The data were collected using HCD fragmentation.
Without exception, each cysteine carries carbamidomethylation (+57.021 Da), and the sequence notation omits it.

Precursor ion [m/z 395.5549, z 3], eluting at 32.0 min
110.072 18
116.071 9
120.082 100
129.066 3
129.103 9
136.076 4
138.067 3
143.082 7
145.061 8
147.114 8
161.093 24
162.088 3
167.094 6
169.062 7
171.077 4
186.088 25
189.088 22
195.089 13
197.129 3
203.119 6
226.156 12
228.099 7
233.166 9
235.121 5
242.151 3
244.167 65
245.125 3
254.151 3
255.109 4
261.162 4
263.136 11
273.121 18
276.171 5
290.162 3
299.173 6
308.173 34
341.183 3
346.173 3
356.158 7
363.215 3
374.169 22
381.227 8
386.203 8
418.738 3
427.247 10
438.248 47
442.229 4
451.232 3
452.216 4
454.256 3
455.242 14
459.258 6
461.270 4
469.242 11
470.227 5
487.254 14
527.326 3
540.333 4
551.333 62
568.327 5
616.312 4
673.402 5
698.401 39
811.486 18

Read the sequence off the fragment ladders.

For the precursor at m/z 395.5549 in charge state 3+, the neutral mass is 1183.643 Da.

Take water plus a proton (19.018) as the start and read the y series from the C-terminus:
y1 147.114: +128.096 = K
y2 244.167: +97.053 = P
y3 381.227: +137.060 = H
y4 438.248: +57.021 = G
y5 551.333: +113.085 = L/I
y6 698.401: +147.068 = F
y7 811.486: +113.085 = L/I
What is left from the last y ion to MH+: 373.16 = a stretch of undetermined residues

For the b series, read from the N-terminus and start from a proton (1.007):
b2 189.088: +188.081 = a gap (could be G + M, or S + T, in either order)
b4 374.169: +185.081 = a gap (could be A + N, or G + Q, in either order)
b5 487.254: +113.085 = L/I

Together the steps give <188.081><185.081>LFLGHPK, with each open stretch written as its mass. Leu and Ile weigh the same, so both are written L.

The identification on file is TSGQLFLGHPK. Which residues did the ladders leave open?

188.081: TS, 188.080 by calculation
185.081: GQ, 185.080 by calculation
The peptide's calculated mass is 1183.635 Da.

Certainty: 99%
Identified fragments:
147.114	y1
244.167	y2
381.227	y3
438.248	y4
551.333	y5
276.171	y5++
698.401	y6
811.486	y7
189.088	b2
374.169	b4
487.254	b5
129.103	y1-H2O
226.156	y2-H2O
363.215	y3-H2O
171.077	b2-H2O
228.099	b3-H2O
356.158	b4-H2O
469.242	b5-H2O
470.227	b5-NH3
616.312	b6-H2O
161.093	a2
346.173	a4
459.258	a5
145.061	internal-SG
167.094	internal-GH-CO
186.088	internal-GQ
195.089	internal-GH
233.166	internal-LF-CO
235.121	internal-HP
242.151	internal-QL
255.109	internal-SGQ-H2O
261.162	internal-LF
273.121	internal-SGQ
299.173	internal-GQL
308.173	internal-LGH
386.203	internal-SGQL
455.242	internal-FLGH
110.072	immonium H
120.082	immonium F